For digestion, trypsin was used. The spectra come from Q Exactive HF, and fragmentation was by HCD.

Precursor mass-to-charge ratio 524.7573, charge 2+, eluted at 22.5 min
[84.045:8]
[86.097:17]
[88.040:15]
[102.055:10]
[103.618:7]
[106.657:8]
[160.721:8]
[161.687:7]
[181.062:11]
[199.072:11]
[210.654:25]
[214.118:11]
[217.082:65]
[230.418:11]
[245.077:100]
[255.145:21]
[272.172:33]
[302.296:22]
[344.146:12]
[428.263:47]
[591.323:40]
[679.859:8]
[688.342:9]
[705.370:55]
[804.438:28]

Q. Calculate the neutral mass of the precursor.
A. 1047.500 Da = 2 × (m/z − 1.00728).

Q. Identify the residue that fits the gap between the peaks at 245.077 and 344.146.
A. That is a gap of 99.069, so it matches valine (V) (residue mass 99.068).

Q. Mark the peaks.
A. {"Imm-E-H2O": 84.045, "a(1)": 88.040, "Imm-E": 102.055, "internal-VN": 214.118, "a(2)": 217.082, "b(2)": 245.077, "y(2)-NH3": 255.145, "y(2)": 272.172, "b(3)": 344.146, "y(4)": 428.263, "y(5)": 591.323, "y(6)-NH3": 688.342, "y(6)": 705.370, "y(7)": 804.438}

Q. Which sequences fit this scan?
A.
1. DEVNYGVPR [99%]

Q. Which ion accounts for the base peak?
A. Ion b(2) is the peak at m/z 245.077: the first 2 residues (DE), charge 1+.

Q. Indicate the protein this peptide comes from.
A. Guanine nucleotide-binding protein subunit beta-like protein (G6F64_002874, A0A9P6XFF2, Rhizopus oryzae), residues 224 to 232 (not unique: other genes encoding it, 4).

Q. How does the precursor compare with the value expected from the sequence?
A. With a calculated m/z of 524.7565, the error comes to +1.5 ppm.